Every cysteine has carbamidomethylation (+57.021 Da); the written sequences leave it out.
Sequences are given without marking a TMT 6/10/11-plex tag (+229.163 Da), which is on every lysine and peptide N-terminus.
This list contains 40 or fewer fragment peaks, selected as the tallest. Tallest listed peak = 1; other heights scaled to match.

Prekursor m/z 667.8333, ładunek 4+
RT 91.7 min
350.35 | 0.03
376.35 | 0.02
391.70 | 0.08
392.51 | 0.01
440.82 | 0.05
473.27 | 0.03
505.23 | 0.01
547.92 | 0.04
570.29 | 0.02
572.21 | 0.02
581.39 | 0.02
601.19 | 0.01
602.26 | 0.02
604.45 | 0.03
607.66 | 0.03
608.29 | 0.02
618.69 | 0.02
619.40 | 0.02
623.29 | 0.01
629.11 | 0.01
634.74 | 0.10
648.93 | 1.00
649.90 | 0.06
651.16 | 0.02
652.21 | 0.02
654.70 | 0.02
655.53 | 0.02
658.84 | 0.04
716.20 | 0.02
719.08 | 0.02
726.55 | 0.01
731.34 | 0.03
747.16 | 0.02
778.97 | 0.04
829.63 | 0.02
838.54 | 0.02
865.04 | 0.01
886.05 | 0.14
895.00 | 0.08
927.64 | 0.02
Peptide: YFDEEFTAQTITIT[+79.9663]PPEK, 0.99
Modifications: phosphorylation on T14
Calculated monoisotopic mass: 2667.3127 Da
Intensity explained: 28%
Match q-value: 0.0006
Protein: RAC-gamma serine/threonine-protein kinase (AKT3, Q9Y243)
Protein positions: 434-451
Neutral mass: 2667.304 Da
Residues the ladder does not order: Y1-D3, E4-A8, Q9-T10, P16-E17
Peak assignments:
y4(2+) 350.35
y1 376.35
y5-H3PO4(2+) 391.70
y5(2+) 440.82
y7(2+) 547.92
y3 602.26
y8(2+) 604.45
b3 655.53
y10(2+) 719.08
b10(2+) 731.34
b11-H2O(2+) 778.97
b12(2+) 838.54
b13-H2O(2+) 886.05
b13(2+) 895.00

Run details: The sample was obtained from Homo sapiens. The sample: strain: HEK293T; material: cells; extract: phosphopeptide enrichment (Fe-NTA); fraction: 6. The protease used was trypsin. MS2 spectra: CID, acquired on Orbitrap Fusion Lumos. Fragment masses are of low resolution, good to about 0.5 m/z.